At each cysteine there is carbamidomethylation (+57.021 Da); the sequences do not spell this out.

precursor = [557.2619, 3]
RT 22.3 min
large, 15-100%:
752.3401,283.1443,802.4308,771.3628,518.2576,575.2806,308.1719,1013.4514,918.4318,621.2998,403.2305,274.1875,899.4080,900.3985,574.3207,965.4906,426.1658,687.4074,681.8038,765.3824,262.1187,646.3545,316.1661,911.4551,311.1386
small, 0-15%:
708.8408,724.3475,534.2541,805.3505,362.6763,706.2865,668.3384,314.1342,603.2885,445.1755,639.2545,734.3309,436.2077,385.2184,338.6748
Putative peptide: IGHPSEMFN(-17.03)VGDEVR, 55%
Neutral mass: 1668.764 Da
Ion assignments: 752.3401 [b7]; 771.3628 [y7]; 518.2576 [y4]; 575.2806 [y5]; 308.1719 [b3]; 918.4318 [y8]; 621.2998 [b6]; 403.2305 [y3]; 274.1875 [y2]; 899.4080 [b8]; 681.8038 [y12²⁺]; 724.3475 [a7]; 314.1342 [int PSE]; 603.2885 [b6-H2O]; 445.1755 [int PSEM]; 734.3309 [b7-H2O]; 385.2184 [y3-H2O]

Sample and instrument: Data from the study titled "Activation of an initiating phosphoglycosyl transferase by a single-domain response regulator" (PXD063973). The sample was taken from Myxococcus xanthus DK 1622. The study asks how the phosphorylated single-domain response regulator EpsW activates exopolysaccharide biosynthesis in Myxococcus xanthus. It compares whole-cell proteomes of an epsW deletion mutant and wild type, and uses MiniTurbo proximity labelling (mTurbo-EpsW versus an sfGFP-mTurbo control) in wild type, difE and difD difG mutant backgrounds to find EpsW interaction partners. Sample details: strain: DK1622 background; material: cells. The digestion used trypsin. The measurements used Orbitrap Exploris 480 as the mass spectrometer and HCD for fragmentation.